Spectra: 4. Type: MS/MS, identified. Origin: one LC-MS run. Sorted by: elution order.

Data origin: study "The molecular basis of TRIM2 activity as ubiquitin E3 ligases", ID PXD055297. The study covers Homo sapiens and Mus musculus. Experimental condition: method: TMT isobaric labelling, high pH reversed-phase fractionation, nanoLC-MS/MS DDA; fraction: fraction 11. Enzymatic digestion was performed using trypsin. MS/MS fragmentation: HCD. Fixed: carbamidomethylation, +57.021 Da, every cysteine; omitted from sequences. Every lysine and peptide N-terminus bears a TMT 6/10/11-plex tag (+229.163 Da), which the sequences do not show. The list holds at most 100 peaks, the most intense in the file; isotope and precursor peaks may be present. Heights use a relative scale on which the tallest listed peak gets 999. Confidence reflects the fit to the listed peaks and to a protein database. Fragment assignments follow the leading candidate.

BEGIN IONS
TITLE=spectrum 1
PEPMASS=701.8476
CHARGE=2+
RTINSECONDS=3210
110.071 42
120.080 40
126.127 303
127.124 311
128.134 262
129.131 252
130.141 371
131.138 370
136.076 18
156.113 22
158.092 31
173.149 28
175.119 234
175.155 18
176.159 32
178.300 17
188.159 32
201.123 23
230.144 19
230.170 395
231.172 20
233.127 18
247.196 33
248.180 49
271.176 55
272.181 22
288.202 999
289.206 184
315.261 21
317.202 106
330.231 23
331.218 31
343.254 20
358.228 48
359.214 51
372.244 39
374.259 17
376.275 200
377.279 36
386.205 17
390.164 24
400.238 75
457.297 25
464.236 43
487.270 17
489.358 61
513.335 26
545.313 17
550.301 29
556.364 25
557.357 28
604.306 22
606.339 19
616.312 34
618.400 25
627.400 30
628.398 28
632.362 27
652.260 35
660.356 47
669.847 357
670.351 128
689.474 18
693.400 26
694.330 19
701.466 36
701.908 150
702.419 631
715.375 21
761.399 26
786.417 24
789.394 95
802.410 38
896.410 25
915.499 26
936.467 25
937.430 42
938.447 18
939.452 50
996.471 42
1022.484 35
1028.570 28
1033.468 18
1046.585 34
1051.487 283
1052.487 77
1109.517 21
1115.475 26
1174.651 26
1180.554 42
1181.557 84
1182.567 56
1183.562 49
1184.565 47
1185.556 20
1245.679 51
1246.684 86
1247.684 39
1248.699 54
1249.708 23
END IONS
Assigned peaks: 175.119 [y1+ +R]; 288.202 [y2+ +I]; 550.301 [y4+ +FD]; 939.452 [y7+ +PYE]; 317.202 [b1+ +S]; 464.236 [b2+ +M[Oxidation]]; 158.092 [y1-NH3+]; 271.176 [y2-NH3+]; 386.205 [y3-NH3+]; 400.238 [b2-CH4SO+]; 660.356 [b4-CH4SO+]; 789.394 [b5-CH4SO+]; 936.467 [b6-CH4SO+]; 1051.487 [b7-CH4SO+]; 669.847 [prec-CH4SO++]; 390.164 [internal PYE]; 652.260 [internal PYEFD]; 120.080 [immonium F]; 136.076 [immonium Y]; 230.170 [intact tag]; 126.127 [tag reporter]; 127.124 [tag reporter]; 128.134 [tag reporter]; 129.131 [tag reporter]; 130.141 [tag reporter]; 131.138 [tag reporter]; 231.172 [intact tag M+1]; 272.181 [y2-NH3+ M+1]; 289.206 [y2+ M+1]; 670.351 [prec-CH4SO++ M+1]; 1052.487 [b7-CH4SO+ M+1]
Best candidate: SM[Oxidation]PYEFDIR
P(correct): 98%
Not ruled out: n/a
Matched intensity: 63% | Order not shown by the fragments: P3-E5, F6-D7

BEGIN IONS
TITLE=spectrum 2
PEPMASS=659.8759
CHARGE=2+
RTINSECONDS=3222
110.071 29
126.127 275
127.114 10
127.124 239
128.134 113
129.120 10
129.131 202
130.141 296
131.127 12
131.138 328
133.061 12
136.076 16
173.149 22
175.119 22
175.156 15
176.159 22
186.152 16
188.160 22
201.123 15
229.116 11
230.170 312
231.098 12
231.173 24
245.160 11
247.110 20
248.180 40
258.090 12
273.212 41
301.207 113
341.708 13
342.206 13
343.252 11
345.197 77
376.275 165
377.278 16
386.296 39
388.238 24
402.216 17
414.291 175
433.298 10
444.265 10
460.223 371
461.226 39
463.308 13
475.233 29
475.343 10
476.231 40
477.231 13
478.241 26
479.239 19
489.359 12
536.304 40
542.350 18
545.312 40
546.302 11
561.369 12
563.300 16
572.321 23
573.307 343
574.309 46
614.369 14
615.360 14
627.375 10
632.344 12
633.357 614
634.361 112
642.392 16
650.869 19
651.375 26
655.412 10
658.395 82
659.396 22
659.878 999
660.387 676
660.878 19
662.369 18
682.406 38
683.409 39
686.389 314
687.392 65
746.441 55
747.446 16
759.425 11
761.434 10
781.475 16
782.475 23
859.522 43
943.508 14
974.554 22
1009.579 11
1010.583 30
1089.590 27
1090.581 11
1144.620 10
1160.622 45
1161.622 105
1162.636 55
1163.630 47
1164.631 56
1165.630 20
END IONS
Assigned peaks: 376.275 [y1+ +K]; 536.304 [y2+ +C]; 633.357 [y3+ +P]; 746.441 [y4+ +I]; 859.522 [y5+ +L]; 974.554 [y6+ +D]; 345.197 [b1+ +D]; 460.223 [b2+ +D]; 573.307 [b3+ +L]; 686.389 [b4+ +I]; 545.312 [a3+]; 658.395 [a4+]; 650.869 [prec-H2O++]; 659.878 [prec++]; 201.123 [internal DL-CO]; 229.116 [internal DL]; 258.090 [internal PC]; 230.170 [intact tag]; 126.127 [tag reporter]; 127.124 [tag reporter]; 128.134 [tag reporter]; 129.131 [tag reporter]; 130.141 [tag reporter]; 131.138 [tag reporter]; 231.173 [intact tag M+1]; 377.278 [y1+ M+1]; 461.226 [b2+ M+1]; 574.309 [b3+ M+1]; 634.361 [y3+ M+1]; 651.375 [prec-H2O++ M+1]; 659.396 [a4+ M+1]; 687.392 [b4+ M+1]; 747.446 [y4+ M+1]
Best candidate: DDLIPCK
P(correct): 99%
Not ruled out: n/a
Matched intensity: 69% | Order not shown by the fragments: none

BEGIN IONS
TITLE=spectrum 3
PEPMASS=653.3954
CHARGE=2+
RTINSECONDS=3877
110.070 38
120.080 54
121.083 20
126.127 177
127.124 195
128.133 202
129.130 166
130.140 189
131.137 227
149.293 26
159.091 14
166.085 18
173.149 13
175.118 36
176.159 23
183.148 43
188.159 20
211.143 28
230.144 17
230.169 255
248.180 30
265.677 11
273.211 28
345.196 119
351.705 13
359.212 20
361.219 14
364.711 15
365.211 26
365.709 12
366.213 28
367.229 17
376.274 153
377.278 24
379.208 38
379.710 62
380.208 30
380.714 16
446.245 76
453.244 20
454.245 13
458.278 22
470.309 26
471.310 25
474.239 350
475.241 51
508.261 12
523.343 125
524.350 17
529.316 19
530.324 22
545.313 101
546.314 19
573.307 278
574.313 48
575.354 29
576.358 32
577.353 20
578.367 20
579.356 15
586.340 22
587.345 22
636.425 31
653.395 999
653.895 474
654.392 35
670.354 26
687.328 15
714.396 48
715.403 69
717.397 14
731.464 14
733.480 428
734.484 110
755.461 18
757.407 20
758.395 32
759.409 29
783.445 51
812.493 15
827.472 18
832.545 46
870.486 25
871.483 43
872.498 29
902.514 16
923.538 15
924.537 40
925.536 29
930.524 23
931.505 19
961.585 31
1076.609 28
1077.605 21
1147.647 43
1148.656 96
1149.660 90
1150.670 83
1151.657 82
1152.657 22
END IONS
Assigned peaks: 376.274 [y1+ +K]; 523.343 [y2+ +F]; 636.425 [y3+ +I]; 733.480 [y4+ +P]; 832.545 [y5+ +V]; 961.585 [y6+ +E]; 345.196 [b1+ +D]; 474.239 [b2+ +E]; 573.307 [b3+ +V]; 670.354 [b4+ +P]; 783.445 [b5+ +I]; 930.524 [b6+ +F]; 446.245 [a2+]; 545.313 [a3+]; 902.514 [a6+]; 653.395 [prec++]; 183.148 [internal PI-CO]; 211.143 [internal PI]; 120.080 [immonium F]; 230.169 [intact tag]; 126.127 [tag reporter]; 127.124 [tag reporter]; 128.133 [tag reporter]; 129.130 [tag reporter]; 130.140 [tag reporter]; 131.137 [tag reporter]; 377.278 [y1+ M+1]; 475.241 [b2+ M+1]; 524.350 [y2+ M+1]; 546.314 [a3+ M+1]; 574.313 [b3+ M+1]; 653.895 [prec++ M+1]; 654.392 [prec++ M+2]; 734.484 [y4+ M+1]
Best candidate: DEVPIFK
P(correct): 99%
Not ruled out: n/a
Matched intensity: 74% | Order not shown by the fragments: none

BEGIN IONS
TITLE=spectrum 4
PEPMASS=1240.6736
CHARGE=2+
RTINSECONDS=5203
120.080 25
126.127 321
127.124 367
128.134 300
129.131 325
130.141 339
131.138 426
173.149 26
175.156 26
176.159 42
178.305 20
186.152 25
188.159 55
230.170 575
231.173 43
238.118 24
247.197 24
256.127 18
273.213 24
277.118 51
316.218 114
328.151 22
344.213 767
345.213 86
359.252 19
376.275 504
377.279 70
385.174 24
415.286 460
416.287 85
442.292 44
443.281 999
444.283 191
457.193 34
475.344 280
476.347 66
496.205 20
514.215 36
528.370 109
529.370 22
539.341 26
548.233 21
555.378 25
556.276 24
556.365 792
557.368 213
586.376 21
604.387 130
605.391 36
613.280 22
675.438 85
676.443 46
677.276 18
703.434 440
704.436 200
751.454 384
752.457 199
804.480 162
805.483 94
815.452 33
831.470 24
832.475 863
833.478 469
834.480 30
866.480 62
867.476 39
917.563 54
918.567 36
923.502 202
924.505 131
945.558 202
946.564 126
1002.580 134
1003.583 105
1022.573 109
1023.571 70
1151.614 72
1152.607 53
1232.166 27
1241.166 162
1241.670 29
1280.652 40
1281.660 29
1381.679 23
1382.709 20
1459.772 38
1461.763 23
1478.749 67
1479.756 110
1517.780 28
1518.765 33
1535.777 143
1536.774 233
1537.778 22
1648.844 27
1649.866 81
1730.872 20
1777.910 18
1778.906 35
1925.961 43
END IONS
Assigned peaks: 376.275 [y1+ +K]; 475.344 [y2+ +V]; 604.387 [y3+ +E]; 751.454 [y4+ +F]; 866.480 [y5+ +D]; 923.502 [y6+ +G]; 1022.573 [y7+ +V]; 1151.614 [y8+ +E]; 1280.652 [y9+ +E]; 1478.749 [y11+ +PT]; 1535.777 [y12+ +G]; 1777.910 [y14+ +EI]; 344.213 [b1+ +N]; 443.281 [b2+ +V]; 556.365 [b3+ +I]; 703.434 [b4+ +F]; 832.475 [b5+ +E]; 945.558 [b6+ +I]; 1002.580 [b7+ +G]; 359.252 [y1-NH3+]; 586.376 [y3-H2O+]; 1517.780 [y12-H2O+]; 1518.765 [y12-NH3+]; 539.341 [b3-NH3+]; 815.452 [b5-NH3+]; 316.218 [a1+]; 415.286 [a2+]; 528.370 [a3+]; 675.438 [a4+]; 804.480 [a5+]; 917.563 [a6+]; 1232.166 [prec-NH3++]; 238.118 [internal GPT-H2O]; 256.127 [internal GPT]; 277.118 [internal FE]; 328.151 [internal PTE]; 385.174 [internal GPTE]; 457.193 [internal PTEE]; 613.280 [internal PTEEVG]; 120.080 [immonium F]; 230.170 [intact tag]; 126.127 [tag reporter]; 127.124 [tag reporter]; 128.134 [tag reporter]; 129.131 [tag reporter]; 130.141 [tag reporter]; 131.138 [tag reporter]; 231.173 [intact tag M+1]; 345.213 [b1+ M+1]; 377.279 [y1+ M+1]; 416.287 [a2+ M+1]; 444.283 [b2+ M+1]; 476.347 [y2+ M+1]; 529.370 [a3+ M+1]; 557.368 [b3+ M+1]; 605.391 [y3+ M+1]; 676.443 [a4+ M+1]; 704.436 [b4+ M+1]; 752.457 [y4+ M+1]; 805.483 [a5+ M+1]; 833.478 [b5+ M+1]; 834.480 [b5+ M+2]; 867.476 [y5+ M+1]; 918.567 [a6+ M+1]; 924.505 [y6+ M+1]; 946.564 [b6+ M+1]; 1003.583 [b7+ M+1]; 1023.571 [y7+ M+1]; 1152.607 [y8+ M+1]; 1281.660 [y9+ M+1]; 1479.756 [y11+ M+1]; 1536.774 [y12+ M+1]; 1537.778 [y12+ M+2]; 1778.906 [y14+ M+1]
Best candidate: NVIFEIGPTEEVGDFEVK
P(correct): 99%
Not ruled out: n/a
Matched intensity: 93% | Order not shown by the fragments: P8-T9